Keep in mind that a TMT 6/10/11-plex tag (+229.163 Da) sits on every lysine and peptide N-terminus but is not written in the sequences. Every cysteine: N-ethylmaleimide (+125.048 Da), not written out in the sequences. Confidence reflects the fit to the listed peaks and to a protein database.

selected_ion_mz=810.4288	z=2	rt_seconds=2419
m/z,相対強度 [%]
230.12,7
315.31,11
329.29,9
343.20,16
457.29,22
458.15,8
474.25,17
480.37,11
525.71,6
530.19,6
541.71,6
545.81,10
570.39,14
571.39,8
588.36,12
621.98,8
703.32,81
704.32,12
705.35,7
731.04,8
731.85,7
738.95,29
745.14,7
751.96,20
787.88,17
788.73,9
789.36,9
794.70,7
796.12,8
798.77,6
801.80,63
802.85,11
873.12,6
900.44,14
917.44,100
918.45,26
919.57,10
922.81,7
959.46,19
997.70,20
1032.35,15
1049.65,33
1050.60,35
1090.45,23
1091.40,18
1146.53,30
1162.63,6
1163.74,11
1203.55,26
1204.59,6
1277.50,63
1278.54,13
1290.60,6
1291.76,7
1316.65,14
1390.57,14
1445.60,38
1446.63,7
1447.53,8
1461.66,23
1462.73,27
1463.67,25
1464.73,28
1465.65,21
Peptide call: IMNDQQMLLER (prob. 0.99)
Mods: only the fixed ones | Elemental formula: C65[13C]4H119N18[15N]O21S2 | Theoretical neutral mass: 1618.8374 Da | Error: +3.5 ppm | Bonds covered: 10 of 10 | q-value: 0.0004 | From protein: N-acetylated-alpha-linked acidic dipeptidase 2 (Naalad2, Q9CZR2) | Protein's organism: Mus musculus | Precursor neutral mass: 1618.843 Da
Peaks accounted for:
ion	m/z
y4	530.19
y6	789.36
y7	917.44
y8	1032.35
y9	1146.53
y10	1277.50
b1	343.20
b2	474.25
b3	588.36
b4	703.32
b6	959.46
b7	1090.45
b8	1203.55
b9	1316.65
b10	1445.60
y7-NH3	900.44
b3-H2O	570.39
a1	315.31
p-H2O^2	801.80
b4+i	704.32
y7+i	918.45
b7+i	1091.40
b8+i	1204.59
y10+i	1278.54
b10+i	1446.63

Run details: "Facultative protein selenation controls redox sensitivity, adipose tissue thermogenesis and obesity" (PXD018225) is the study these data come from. Sample origin: Mus musculus. Protease: trypsin. Instrument: LTQ Orbitrap Velos, CID. Fragment m/z values are accurate only to about 0.5.